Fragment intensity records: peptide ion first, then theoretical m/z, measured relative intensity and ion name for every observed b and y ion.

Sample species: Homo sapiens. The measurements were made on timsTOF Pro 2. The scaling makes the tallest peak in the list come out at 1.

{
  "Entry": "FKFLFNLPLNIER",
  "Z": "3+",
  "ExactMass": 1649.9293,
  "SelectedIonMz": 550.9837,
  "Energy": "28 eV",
  "ms2": [[371.216,0.573,"y6^2"],[417.246,0.854,"y3"],[531.289,0.640,"y4"],[536.323,0.347,"b4"],[644.373,1.000,"y5"],[674.395,0.360,"b11^2"],[683.392,0.493,"b5"],[741.425,0.533,"y6"],[854.509,0.347,"y7"]]
}

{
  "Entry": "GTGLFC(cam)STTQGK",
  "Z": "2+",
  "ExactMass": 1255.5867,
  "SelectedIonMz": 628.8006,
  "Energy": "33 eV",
  "ms2": [[329.182,0.259,"b4"],[332.193,0.363,"y3"],[433.241,0.296,"y4"],[476.250,0.289,"b5"],[534.288,0.074,"y5"],[621.320,0.585,"y6"],[781.351,0.755,"y7"],[928.419,1.000,"y8"],[1041.503,0.178,"y9"],[1098.525,0.319,"y10"]]
}

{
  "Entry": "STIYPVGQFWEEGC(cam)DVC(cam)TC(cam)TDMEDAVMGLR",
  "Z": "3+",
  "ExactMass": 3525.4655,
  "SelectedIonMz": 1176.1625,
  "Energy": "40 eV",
  "ms2": [[302.171,0.621,"b3"],[345.224,0.800,"y3"],[465.234,1.000,"b4"],[476.265,0.705,"y4"],[562.287,0.105,"b5"],[575.333,0.790,"y5"],[619.281,0.811,"y11^2"],[646.370,0.568,"y6"],[661.356,0.463,"b6"],[699.297,0.663,"y12^2"],[718.377,0.305,"b7"],[749.820,0.547,"y13^2"],[761.397,0.116,"y7"],[829.836,0.326,"y14^2"],[846.436,0.516,"b8"],[879.370,0.663,"y15^2"],[890.440,0.221,"y8"],[993.504,0.126,"b9"],[1021.481,0.221,"y9"],[1045.409,0.105,"y18^2"],[1109.931,0.684,"y19^2"],[1136.507,0.126,"y10"],[1174.452,0.284,"y20^2"],[1179.583,0.631,"b10"],[1237.555,0.105,"y11"],[1267.492,0.137,"y21^2"],[1308.626,0.221,"b11"],[1405.055,0.232,"y23^2"],[1433.566,0.537,"y24^2"],[1437.668,0.474,"b12"],[1531.626,0.105,"y26^2"],[1658.664,0.316,"y14"],[1669.700,0.337,"y28^2"]]
}

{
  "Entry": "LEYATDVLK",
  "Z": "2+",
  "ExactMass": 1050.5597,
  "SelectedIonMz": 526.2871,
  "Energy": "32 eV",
  "ms2": [[260.197,0.167,"y2"],[406.197,0.333,"b3"],[474.292,1.000,"y4"],[575.340,0.516,"y5"],[646.377,0.349,"y6"],[809.440,0.167,"y7"],[938.483,0.175,"y8"]]
}

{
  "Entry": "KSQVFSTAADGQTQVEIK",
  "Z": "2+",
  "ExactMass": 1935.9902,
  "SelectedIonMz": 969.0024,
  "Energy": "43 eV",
  "ms2": [[389.239,0.763,"y3"],[443.261,1.000,"b4"],[590.330,1.000,"b5"],[778.409,0.525,"b7"],[902.494,0.356,"y8"],[920.484,0.373,"b9"],[1017.521,0.542,"y9"],[1035.510,0.746,"b10"],[1088.558,0.593,"y10"],[1159.595,0.559,"y11"],[1260.643,0.339,"y12"],[1347.675,0.508,"y13"],[1494.743,0.458,"y14"],[1548.765,0.407,"b15"]]
}

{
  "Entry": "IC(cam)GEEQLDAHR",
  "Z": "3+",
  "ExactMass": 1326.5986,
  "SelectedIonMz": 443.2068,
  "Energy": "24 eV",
  "ms2": [[274.122,0.279,"b2"],[312.178,0.074,"y2"],[331.143,0.154,"b3"],[383.215,0.198,"y3"],[460.186,0.198,"b4"],[498.242,1.000,"y4"],[499.239,0.471,"y8^2"],[527.749,0.154,"y9^2"],[589.229,0.316,"b5"],[607.765,0.787,"y10^2"],[611.326,0.272,"y5"],[717.287,0.375,"b6"],[739.385,0.228,"y6"],[868.427,0.154,"y7"],[997.470,0.647,"y8"]]
}

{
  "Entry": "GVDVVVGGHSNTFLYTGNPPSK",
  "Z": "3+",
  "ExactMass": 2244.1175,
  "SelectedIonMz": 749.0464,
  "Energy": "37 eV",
  "ms2": [[157.097,0.312,"b2"],[272.124,0.514,"b3"],[300.161,0.156,"y6^2"],[331.198,0.165,"y3"],[371.193,0.423,"b4"],[428.250,0.712,"y4"],[432.217,0.033,"y8^2"],[470.261,0.147,"b5"],[488.759,0.156,"y9^2"],[511.257,0.234,"b11^2"],[542.293,0.240,"y5"],[561.781,0.294,"b12^2"],[562.293,0.066,"y10^2"],[569.329,0.186,"b6"],[599.315,0.441,"y6"],[612.817,0.180,"y11^2"],[626.351,0.069,"b7"],[635.315,0.030,"b13^2"],[669.838,0.204,"y12^2"],[700.362,1.000,"y7"],[773.388,0.105,"b15^2"],[781.884,0.150,"y14^2"],[838.905,0.033,"y16^2"],[863.426,0.532,"y8"],[888.439,0.240,"y17^2"],[937.973,0.192,"y18^2"],[976.510,0.204,"y9"],[987.508,0.237,"y19^2"],[1021.506,0.093,"b11"],[1045.021,0.387,"y20^2"],[1094.555,0.135,"y21^2"],[1122.554,0.186,"b12"],[1123.578,0.030,"y10"],[1224.626,0.030,"y11"],[1269.622,0.111,"b13"],[1338.669,0.129,"y12"],[1382.706,0.123,"b14"],[1545.770,0.114,"b15"]]
}